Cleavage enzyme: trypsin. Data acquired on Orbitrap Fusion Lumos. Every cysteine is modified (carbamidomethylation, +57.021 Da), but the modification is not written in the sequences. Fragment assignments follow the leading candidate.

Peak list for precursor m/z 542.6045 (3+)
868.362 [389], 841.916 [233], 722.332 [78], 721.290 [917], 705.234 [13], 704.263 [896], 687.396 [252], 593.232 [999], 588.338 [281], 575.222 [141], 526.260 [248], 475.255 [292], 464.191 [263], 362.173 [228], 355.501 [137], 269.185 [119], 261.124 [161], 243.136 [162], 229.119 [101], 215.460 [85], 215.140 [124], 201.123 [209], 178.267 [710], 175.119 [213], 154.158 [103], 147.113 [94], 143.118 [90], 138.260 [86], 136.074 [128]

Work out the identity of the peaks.
m/z 593.232: y(4)
m/z 721.290: y(5)
m/z 704.263: y(5)-NH3
m/z 868.362: y(6)
m/z 475.255: b(4)
m/z 588.338: b(5)
m/z 464.191: y(3)
m/z 687.396: b(6)
m/z 362.173: b(3)
m/z 175.119: y(1)
m/z 261.124: internal-PY
m/z 575.222: y(4)-H2O
m/z 136.074: Y immonium

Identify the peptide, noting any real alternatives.
TPYIIVAFQECER
Match confidence: high

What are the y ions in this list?
y1, y3, y4, y5 and y6.